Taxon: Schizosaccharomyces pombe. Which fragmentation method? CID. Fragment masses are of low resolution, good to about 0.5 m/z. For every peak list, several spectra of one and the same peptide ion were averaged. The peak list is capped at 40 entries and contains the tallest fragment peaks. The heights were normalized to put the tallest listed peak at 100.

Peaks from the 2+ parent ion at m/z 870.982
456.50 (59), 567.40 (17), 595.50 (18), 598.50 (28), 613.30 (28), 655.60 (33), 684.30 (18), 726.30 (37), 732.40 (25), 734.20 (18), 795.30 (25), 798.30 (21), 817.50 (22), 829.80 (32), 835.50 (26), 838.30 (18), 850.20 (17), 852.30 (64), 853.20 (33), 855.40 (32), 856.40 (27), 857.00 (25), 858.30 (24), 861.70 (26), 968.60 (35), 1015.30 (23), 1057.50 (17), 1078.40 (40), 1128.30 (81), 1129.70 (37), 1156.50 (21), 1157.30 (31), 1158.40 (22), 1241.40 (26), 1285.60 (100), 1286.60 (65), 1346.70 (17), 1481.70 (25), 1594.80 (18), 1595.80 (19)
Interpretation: KLEEIC(cam)LEAAQPVLK (confidence 99%)
Mods: carbamidomethylation on C6 | Explained intensity: 56% | Backbone bonds with an ion: 10 of 14
Assignments:
1285.60,b11
1128.30,y10
1286.60,b11 M+1
456.50,y4
726.30,y7
968.60,y9
655.60,y6
855.40,y8
1157.30,b10
613.30,b5
861.70,parent-H2O^2+
1241.40,y11
1481.70,b13
1015.30,b8
1158.40,b10 M+1
1595.80,y14-NH3
838.30,y8-NH3
1594.80,b14
567.40,y5-NH3